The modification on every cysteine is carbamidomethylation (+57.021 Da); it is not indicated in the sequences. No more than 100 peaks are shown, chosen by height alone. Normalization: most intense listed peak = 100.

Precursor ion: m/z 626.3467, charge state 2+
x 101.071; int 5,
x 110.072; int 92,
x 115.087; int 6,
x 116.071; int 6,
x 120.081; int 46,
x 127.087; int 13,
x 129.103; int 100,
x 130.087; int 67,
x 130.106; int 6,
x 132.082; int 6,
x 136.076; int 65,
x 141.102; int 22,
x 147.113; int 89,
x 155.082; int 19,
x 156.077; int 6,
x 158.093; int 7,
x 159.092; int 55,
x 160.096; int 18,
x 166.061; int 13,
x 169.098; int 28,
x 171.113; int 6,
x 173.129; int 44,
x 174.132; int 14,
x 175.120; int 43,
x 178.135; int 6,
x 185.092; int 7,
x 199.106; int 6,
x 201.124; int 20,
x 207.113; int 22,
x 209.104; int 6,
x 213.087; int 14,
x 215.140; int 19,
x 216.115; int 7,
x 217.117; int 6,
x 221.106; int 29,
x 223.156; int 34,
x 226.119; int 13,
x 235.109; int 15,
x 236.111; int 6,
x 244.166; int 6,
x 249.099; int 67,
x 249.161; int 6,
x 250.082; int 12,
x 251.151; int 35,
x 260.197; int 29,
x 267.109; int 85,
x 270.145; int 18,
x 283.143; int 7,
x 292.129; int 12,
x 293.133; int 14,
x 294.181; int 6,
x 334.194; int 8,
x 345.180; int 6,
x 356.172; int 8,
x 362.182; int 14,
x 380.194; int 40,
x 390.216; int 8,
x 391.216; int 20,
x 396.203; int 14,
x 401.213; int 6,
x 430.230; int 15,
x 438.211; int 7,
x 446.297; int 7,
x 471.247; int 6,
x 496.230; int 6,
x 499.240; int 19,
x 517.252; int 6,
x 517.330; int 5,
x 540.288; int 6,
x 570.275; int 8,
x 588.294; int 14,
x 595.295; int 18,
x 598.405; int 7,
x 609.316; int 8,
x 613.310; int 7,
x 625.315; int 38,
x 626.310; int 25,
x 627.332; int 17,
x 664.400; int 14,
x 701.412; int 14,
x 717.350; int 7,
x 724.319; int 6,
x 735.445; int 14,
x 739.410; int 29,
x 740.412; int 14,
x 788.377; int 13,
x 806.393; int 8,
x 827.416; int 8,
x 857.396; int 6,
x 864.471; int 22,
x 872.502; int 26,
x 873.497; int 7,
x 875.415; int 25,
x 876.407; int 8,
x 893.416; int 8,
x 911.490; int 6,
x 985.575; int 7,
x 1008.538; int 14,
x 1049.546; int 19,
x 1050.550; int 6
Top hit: EHIHAFASVLK
ID confidence: very strong, 99%
Elemental formula: C58H90N16O15
Calculated mass: 1250.6772 Da
Precursor mass error: +1.3 ppm
Share of listed intensity explained: 44%
Backbone bonds with an ion: 9 of 10
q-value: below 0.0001
Protein match: Glycogen debranching enzyme (NCU00743, Q7SED5)
Location: 1133-1143
Measured neutral mass: 1250.679 Da
Annotation:
Imm-H 110.07
Imm-F 120.08
y1-18 129.10
y1-17 130.09
y1-18 13C 130.11
y1 147.11
b2-18 249.10
y2 260.20
b2 267.11
int. HAF 356.17
b3-18 362.18
b3 380.19
b8-18^2 438.21
y4 446.30
b4-18 499.24
b4 517.25
y5 517.33
b5-18 570.28
b5 588.29
y6 664.40
b6-18 717.35
y7 735.45
b7-18 788.38
b7 806.39
y8 872.50
b8-18 875.42
b8 893.42
y9 985.58

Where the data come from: Species sampled: Neurospora crassa. Sample conditions: strain: FGSC 2489; genotype: wild type; medium: Vogel's salts, pre-grown on 2% sucrose; treatment: cellobiose; dose: 0.5%; time: 2 minute. Peptides were produced with trypsin as the protease. Data were collected on Q Exactive.